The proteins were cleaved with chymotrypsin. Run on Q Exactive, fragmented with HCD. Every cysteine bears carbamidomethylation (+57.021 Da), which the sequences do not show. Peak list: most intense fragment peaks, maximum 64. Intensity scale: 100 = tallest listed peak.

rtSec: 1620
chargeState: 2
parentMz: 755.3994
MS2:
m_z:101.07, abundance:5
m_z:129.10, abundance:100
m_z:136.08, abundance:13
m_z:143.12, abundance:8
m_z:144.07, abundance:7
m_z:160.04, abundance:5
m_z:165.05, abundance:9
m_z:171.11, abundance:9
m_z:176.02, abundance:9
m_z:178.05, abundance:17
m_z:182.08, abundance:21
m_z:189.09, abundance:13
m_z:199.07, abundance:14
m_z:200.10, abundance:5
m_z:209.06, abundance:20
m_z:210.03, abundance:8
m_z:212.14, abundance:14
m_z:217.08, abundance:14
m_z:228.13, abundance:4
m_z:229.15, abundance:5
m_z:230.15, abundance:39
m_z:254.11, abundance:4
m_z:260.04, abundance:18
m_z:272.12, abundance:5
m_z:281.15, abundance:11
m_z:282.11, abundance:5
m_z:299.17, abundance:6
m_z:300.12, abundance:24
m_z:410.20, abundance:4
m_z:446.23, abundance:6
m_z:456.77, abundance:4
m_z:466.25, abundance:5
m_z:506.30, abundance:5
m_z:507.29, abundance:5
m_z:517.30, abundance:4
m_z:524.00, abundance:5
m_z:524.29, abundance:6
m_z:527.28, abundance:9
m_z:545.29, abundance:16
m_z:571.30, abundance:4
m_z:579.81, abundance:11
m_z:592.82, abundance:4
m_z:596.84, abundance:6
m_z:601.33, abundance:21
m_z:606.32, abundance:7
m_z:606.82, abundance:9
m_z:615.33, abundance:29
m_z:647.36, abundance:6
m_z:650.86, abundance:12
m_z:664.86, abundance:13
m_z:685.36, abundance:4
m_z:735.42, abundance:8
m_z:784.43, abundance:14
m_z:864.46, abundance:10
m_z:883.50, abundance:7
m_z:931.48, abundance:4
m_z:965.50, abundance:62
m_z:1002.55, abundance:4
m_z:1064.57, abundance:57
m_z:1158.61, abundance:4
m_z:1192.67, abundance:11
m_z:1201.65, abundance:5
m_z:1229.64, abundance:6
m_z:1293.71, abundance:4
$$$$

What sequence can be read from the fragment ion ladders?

A precursor at m/z 755.3994 with charge 2+ means a neutral mass of 1508.784 Da.

y-ion ladder, read starting at the C-terminus, from H2O plus a proton (19.018):
y1 182.08: +163.06 = Y
y2 281.15: +99.07 = V
y? 735.42: +454.27 = residues left unassigned
y? 864.46: +129.04 = E
y? 965.50: +101.04 = T
y? 1064.57: +99.07 = V
y? 1192.67: +128.10 = K
y? 1293.71: +101.04 = T
End of the y ladder to MH+: 216.08 = a gap, perhaps D + T, or E + S

b ions in order from the N-terminus, measured from a proton (1.007):
b2 217.08: +216.07 = a gap, perhaps D + T, or E + S
b4 446.23: +229.15 = a gap, perhaps K + T
b5 545.29: +99.06 = V
b? 931.48: +386.19 = residues left unassigned
b? 1158.61: +227.13 = a gap, perhaps A + R, or L/I + N, or Q + V
b? 1229.64: +71.03 = A
What is left from the last b ion to MH+ less water: 262.14 = a gap, perhaps V + Y

Between the cleavages of b 931.48 and y 735.42, by the precursor mass: 156.10 = R

Sequence with mass gaps: (216.07 Da)TKVTER(227.13 Da)AVY.

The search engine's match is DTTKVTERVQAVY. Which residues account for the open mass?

DT weighs 216.075, for the gap of 216.07.
VQ weighs 227.127, for the gap of 227.13.
Calculated mass 1508.783 Da; observed 1508.784 Da.

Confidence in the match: 99%
Ion assignments: 965.50 [y8], 1064.57 [y9], 230.15 [int. TK], 615.33 [b11++], 300.12 [b3-H2O], 182.08 [y1], 545.29 [b5], 217.08 [b2], 199.07 [b2-H2O], 212.14 [int. TK-H2O], 189.09 [a2], 136.08 [Imm-Y], 664.86 [b12++], 1192.67 [y10], 281.15 [y2], 579.81 [b10++], 864.46 [y7], 171.11 [int. AV], 527.28 [b5-H2O], 606.82 [b11-NH3++], 143.12 [int. AV-CO], 735.42 [y6], 606.32 [b11-H2O++], 299.17 [int. VQA], 446.23 [b4], 596.84 [y10++], 647.36 [y11++], 1229.64 [b11], 200.10 [int. QA], 1201.65 [a11], 466.25 [b8++], 101.07 [Imm-Q], 1293.71 [y11], 931.48 [b8], 517.30 [a5], 228.13 [int. VQ], 571.30 [b10-NH3++], 1158.61 [b10]